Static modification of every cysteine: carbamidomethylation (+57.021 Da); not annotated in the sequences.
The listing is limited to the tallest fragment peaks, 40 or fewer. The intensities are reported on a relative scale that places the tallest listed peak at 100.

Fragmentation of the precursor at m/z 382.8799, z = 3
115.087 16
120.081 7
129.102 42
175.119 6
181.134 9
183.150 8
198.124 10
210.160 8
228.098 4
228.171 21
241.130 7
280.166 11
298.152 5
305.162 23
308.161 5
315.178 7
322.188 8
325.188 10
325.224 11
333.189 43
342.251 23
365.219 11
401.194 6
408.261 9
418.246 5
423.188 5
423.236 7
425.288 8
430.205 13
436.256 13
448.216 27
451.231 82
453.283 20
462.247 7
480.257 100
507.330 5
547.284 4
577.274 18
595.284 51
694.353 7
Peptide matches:
1) KVPQVDGTRF	0.99
Mods: none
Intensity explained: 62%
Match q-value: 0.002
Protein: Cytochrome b-c1 complex subunit 1, mitochondrial (ucr-1, P98080)
Neutral mass: 1145.618 Da
Peptide ends: one end was not made by the enzyme
Explained peaks: imm F = 120.081, b2-H2O = 210.160, b2 = 228.171, y2-NH3 = 305.162, int GTR = 315.178, y2 = 322.188, b6-H2O++ = 325.188, b3 = 325.224, y3 = 423.236, a4 = 425.288, int DGTR = 430.205, b4-NH3 = 436.256, y8-H2O++ = 451.231, b4 = 453.283, y4-H2O = 462.247, y4 = 480.257, y5-H2O = 577.274, y5 = 595.284, y6 = 694.353

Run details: The sample material stems from Caenorhabditis elegans. Sample conditions: strain: syp-4::ha(ie29); gfp::cosa-1(meIs8); genotype: HA-tagged SYP-4, GFP-tagged COSA-1; material: meiotic nuclei from germline; time: young adult (48 hours after L1); medium: peptone-enriched nematode growth medium with E. coli OP50; treatment: bait: anti-HA antibody (SYP-4::HA); extract: anti-HA immunoprecipitation, in-gel digestion. Proteins were digested with chymotrypsin.